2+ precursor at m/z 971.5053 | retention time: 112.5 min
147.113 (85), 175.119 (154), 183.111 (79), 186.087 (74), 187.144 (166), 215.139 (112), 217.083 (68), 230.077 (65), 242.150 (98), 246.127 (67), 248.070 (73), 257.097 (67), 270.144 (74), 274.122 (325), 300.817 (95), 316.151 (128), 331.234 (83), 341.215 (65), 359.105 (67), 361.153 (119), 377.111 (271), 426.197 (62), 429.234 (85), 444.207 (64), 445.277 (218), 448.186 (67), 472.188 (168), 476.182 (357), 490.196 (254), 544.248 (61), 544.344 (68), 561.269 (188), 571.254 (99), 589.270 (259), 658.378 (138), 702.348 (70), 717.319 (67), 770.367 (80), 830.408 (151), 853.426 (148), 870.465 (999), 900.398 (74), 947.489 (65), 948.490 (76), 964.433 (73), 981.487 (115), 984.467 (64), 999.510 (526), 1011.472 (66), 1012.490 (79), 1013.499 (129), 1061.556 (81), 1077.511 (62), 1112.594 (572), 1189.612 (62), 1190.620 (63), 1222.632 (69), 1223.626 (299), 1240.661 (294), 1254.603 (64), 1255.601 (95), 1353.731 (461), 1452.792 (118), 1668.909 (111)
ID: IC[Carbamidomethyl]SEVLQLEPDNVNALK, confident, 99%
Mods: carbamidomethylation on C2
Matched intensity: 72%
Bonds covered: 12 of 16
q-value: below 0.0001
Measured neutral mass: 1940.996 Da
Order not fixed by the main ion series: I1-C2, P10-N12, A15-L16
Annotated peaks:
147.113,y1
186.087,internal-NA
217.083,internal-SE
230.077,internal-DN
242.150,internal-LQ
246.127,a2
248.070,internal-C[Carbamidomethyl]S
274.122,b2
316.151,internal-SEV
331.234,y3
341.215,internal-VLQ
361.153,b3
377.111,internal-C[Carbamidomethyl]SE
426.197,internal-PDNV
429.234,internal-SEVL
445.277,y4
472.188,b4-H2O
476.182,internal-C[Carbamidomethyl]SEV
490.196,b4
544.344,y5
561.269,a5
571.254,b5-H2O
589.270,b5
702.348,b6
830.408,b7
870.465,y8
999.510,y9
1112.594,y10
1222.632,y11-H2O
1223.626,y11-NH3
1240.661,y11
1353.731,y12
1452.792,y13

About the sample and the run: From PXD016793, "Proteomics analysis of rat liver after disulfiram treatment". Origin (species): Rattus norvegicus. Conditions of this sample: strain: Sprague-Dawley; material: liver; treatment: disulfiram; dose: 100 mg/kg body weight; medium: standard diet; time: 12 weeks. The proteins underwent trypsin digestion. MS2 spectra: HCD, acquired on Q Exactive.